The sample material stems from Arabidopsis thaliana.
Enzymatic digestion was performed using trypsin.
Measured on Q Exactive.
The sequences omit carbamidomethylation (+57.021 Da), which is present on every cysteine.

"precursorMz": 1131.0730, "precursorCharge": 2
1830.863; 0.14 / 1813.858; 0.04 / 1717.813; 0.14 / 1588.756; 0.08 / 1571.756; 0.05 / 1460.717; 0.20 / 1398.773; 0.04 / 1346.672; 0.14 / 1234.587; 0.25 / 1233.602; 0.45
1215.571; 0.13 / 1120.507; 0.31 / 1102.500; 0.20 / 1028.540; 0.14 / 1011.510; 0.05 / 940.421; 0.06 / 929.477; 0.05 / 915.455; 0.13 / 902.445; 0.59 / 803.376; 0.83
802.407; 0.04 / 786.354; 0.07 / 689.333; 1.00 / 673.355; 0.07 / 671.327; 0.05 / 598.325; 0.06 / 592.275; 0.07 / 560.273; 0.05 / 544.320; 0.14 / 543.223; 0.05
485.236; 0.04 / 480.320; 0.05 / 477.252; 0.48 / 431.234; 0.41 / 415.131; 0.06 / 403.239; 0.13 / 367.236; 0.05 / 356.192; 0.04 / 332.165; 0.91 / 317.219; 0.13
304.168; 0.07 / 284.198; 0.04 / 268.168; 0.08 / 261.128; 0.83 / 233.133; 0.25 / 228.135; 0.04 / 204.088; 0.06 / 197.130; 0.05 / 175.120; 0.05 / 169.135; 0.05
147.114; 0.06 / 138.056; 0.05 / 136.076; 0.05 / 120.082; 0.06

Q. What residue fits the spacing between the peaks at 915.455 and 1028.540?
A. Peak-to-peak difference 113.085; matches leucine or isoleucine (L/I), residue mass 113.084.

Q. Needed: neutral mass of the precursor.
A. Take the m/z, subtract 1.00728, multiply what remains by 2, and you get 2260.131 Da.

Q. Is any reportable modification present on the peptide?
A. Yes. Present: oxidation on M1 and dioxidation on W11.

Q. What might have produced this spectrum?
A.
1) M(ox)LAVLEQNILW(diox)VNPDCGLK (prob. 90%)

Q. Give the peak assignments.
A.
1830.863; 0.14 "none" / 1813.858; 0.04 "y(15)-NH3" / 1717.813; 0.14 "y(14)" / 1588.756; 0.08 "y(13)" / 1571.756; 0.05 "y(13)-NH3" / 1460.717; 0.20 "y(12)" / 1398.773; 0.04 "none" / 1346.672; 0.14 "y(11)" / 1234.587; 0.25 "none" / 1233.602; 0.45 "y(10)"
1215.571; 0.13 "y(10)-H2O" / 1120.507; 0.31 "y(9)" / 1102.500; 0.20 "y(9)-H2O" / 1028.540; 0.14 "b(9)" / 1011.510; 0.05 "b(9)-NH3" / 940.421; 0.06 "none" / 929.477; 0.05 "none" / 915.455; 0.13 "b(8)" / 902.445; 0.59 "y(8)" / 803.376; 0.83 "y(7)"
802.407; 0.04 "none" / 786.354; 0.07 "y(7)-NH3" / 689.333; 1.00 "y(6)" / 673.355; 0.07 "b(6)" / 671.327; 0.05 "y(6)-H2O" / 598.325; 0.06 "none" / 592.275; 0.07 "y(5)" / 560.273; 0.05 "none" / 544.320; 0.14 "b(5)" / 543.223; 0.05 "int(PDCGL)"
485.236; 0.04 "int(LEQN)" / 480.320; 0.05 "b(5)-CH4SO" / 477.252; 0.48 "y(4)" / 431.234; 0.41 "b(4)" / 415.131; 0.06 "none" / 403.239; 0.13 "a(4)" / 367.236; 0.05 "b(4)-CH4SO" / 356.192; 0.04 "int(QNI)" / 332.165; 0.91 "b(3)" / 317.219; 0.13 "y(3)"
304.168; 0.07 "a(3)" / 284.198; 0.04 "int(LAV)" / 268.168; 0.08 "b(3)-CH4SO" / 261.128; 0.83 "b(2)" / 233.133; 0.25 "a(2)" / 228.135; 0.04 "int(NI)" / 204.088; 0.06 "none" / 197.130; 0.05 "b(2)-CH4SO" / 175.120; 0.05 "none" / 169.135; 0.05 "none"
147.114; 0.06 "y(1)" / 138.056; 0.05 "none" / 136.076; 0.05 "none" / 120.082; 0.06 "none"

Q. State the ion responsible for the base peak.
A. The annotation at m/z 689.333 is y(6), which stands for the last 6 residues (PDCGLK), charge 1+.

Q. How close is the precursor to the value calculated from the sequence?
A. Calc. m/z 1131.0689, error +3.7 ppm.